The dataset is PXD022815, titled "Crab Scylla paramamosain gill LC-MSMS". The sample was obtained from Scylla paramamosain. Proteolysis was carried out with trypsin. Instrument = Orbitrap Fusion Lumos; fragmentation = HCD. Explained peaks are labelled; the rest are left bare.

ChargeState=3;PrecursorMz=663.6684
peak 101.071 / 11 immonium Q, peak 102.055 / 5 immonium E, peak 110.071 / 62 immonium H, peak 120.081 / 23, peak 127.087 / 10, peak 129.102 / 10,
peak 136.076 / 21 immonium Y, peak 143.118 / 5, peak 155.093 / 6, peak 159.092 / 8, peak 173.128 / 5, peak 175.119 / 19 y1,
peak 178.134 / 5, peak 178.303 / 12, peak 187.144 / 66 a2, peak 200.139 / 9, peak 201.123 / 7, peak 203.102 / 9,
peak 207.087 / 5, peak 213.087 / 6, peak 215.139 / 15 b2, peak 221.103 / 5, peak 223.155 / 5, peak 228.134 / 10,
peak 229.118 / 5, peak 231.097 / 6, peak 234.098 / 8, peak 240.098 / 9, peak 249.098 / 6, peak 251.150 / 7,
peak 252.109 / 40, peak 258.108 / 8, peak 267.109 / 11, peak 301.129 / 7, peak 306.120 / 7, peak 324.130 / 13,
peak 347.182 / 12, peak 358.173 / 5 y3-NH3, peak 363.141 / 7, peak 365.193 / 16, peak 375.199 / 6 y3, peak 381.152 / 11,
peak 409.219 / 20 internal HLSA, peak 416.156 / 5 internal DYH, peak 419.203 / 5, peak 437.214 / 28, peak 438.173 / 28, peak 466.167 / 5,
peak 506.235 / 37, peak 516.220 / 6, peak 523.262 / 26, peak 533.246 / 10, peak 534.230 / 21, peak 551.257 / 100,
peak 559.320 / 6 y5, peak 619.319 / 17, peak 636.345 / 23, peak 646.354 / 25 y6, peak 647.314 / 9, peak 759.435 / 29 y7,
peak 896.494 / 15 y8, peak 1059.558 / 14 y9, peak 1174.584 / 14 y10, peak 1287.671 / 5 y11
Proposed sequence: TLTEQEIDYHLSAIAER
Probability: 99%
Modified residues: none; Molecular formula: C86H137N23O31; Theoretical neutral mass: 1987.9851 Da; Bonds covered: 10 of 16; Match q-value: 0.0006; Source protein: Proteasome subunit alpha type (O3P69_001836, A0AAW0V037); Residues: 229-245; Taxon: Scylla paramamosain; Observed mass: 1987.983 Da; Residues whose order the peaks leave open: T1-L2, T3-E6, A13-I14, A15-E16